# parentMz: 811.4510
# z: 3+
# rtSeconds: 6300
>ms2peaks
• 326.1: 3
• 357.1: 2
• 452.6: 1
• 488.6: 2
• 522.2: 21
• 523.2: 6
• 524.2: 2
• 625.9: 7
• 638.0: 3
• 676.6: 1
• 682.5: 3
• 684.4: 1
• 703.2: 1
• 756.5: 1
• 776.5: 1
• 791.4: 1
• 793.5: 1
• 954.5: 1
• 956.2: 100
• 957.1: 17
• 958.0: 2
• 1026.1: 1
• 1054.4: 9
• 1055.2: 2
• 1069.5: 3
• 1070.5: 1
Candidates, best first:
- (+304.21)-INAGMLAQFIDK(+304.21)PVC(+57.02)F (90%)
Mass error: +2.4 ppm
Bonds covered: 4 of 15
Observed mass: 2431.331 Da
Order not fixed by the main ion series: I1-F9, D11-K12, P13-V14, C15-F16
What each peak is:
y2	326.1
y4	522.2
y4 iso1	523.2
b9 2+	625.9
b10 2+	682.5
b12 2+	956.2
b14 2+	1054.4
y6	1069.5
y6 iso1	1070.5

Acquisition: In terms of species, the sample is from Homo sapiens. Experimental condition: material: retina (macular punch inferior to fovea); mixed in multiplex: post-mortem interval 12 h and 18 h, 7 donors; fraction: high pH fraction 35% acetonitrile. Digestion protease: trypsin. Acquisition: CID on Orbitrap Eclipse. Expect fragment mass errors of up to 0.5 m/z.